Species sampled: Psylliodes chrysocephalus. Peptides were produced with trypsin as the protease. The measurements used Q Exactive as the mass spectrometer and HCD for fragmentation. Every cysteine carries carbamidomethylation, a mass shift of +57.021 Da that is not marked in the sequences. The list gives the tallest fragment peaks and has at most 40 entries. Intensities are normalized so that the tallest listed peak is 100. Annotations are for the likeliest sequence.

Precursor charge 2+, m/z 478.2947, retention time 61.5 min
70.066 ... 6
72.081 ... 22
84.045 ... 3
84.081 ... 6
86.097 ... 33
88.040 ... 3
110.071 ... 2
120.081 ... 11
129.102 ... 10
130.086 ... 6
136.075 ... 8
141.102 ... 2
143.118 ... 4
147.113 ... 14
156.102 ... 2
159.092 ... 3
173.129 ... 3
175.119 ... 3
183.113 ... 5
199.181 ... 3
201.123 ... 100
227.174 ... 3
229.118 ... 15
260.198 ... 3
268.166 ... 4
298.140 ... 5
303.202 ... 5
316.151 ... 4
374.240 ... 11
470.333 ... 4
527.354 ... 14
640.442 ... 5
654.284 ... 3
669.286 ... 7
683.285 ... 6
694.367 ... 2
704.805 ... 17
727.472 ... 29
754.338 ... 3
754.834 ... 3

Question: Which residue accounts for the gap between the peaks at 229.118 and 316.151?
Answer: Measured gap 87.033 versus residue mass 87.032: a match to serine (S).

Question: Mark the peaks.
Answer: 70.066 [immonium P], 84.081 [immonium K-NH3], 86.097 [immonium L/I], 88.040 [a1+], 129.102 [y1-H2O+], 130.086 [y1-NH3+], 147.113 [y1+], 199.181 [internal LL-CO], 201.123 [a2+], 227.174 [internal LL], 229.118 [b2+], 260.198 [y2+], 268.166 [internal LGP], 298.140 [b3-H2O+], 316.151 [b3+], 470.333 [y4+], 527.354 [y5+], 640.442 [y6+], 727.472 [y7+]

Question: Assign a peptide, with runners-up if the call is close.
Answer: DISLGPLLK 99%